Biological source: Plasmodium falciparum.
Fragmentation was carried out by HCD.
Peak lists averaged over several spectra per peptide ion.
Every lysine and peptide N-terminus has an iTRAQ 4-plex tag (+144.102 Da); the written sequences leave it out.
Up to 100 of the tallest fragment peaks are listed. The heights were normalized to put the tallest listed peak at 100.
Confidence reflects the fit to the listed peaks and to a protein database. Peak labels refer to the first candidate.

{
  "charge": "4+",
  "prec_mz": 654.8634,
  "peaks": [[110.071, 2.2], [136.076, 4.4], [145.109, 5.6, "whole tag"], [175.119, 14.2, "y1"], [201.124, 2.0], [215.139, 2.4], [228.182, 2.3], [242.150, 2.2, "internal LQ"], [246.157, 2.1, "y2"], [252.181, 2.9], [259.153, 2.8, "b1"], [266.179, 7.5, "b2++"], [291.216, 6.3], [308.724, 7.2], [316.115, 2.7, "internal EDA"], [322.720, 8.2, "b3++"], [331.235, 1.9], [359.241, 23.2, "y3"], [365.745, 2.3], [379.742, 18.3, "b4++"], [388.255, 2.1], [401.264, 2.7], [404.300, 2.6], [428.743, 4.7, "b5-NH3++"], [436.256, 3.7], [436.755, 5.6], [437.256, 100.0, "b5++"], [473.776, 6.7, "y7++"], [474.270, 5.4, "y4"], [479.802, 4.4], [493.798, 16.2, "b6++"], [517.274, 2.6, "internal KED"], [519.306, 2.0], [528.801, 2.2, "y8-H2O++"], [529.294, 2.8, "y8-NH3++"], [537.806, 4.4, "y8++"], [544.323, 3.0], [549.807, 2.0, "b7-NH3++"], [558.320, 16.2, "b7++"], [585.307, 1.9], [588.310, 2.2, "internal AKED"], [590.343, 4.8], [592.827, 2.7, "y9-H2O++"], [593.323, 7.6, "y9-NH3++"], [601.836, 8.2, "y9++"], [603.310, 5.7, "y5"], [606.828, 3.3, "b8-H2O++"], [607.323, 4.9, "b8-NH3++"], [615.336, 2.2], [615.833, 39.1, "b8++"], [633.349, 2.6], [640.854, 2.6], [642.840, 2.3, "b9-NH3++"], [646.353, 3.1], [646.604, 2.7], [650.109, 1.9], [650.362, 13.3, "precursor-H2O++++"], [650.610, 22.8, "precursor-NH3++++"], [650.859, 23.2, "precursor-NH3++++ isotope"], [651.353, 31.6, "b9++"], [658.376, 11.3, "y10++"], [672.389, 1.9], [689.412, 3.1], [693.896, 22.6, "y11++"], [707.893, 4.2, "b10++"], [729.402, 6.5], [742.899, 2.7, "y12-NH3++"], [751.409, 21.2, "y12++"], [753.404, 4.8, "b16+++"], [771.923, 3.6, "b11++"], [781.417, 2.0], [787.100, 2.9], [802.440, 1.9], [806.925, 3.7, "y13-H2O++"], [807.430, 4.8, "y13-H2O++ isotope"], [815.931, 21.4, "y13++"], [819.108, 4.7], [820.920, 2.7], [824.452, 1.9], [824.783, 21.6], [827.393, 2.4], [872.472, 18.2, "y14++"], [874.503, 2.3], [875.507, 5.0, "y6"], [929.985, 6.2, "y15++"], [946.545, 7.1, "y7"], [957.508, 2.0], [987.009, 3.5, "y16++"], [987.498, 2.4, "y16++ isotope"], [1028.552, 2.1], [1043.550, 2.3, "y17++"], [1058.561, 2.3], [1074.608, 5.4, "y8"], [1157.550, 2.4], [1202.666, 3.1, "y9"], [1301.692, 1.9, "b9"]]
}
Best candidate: NKLNDLEDALQQAKEDLAR
Confidence: 0.99
Runners-up: -
Molecular formula: C103[13C]9H190N31[15N]3O37 | Monoisotopic mass: 2615.4244 Da | Residues the ladder does not order: none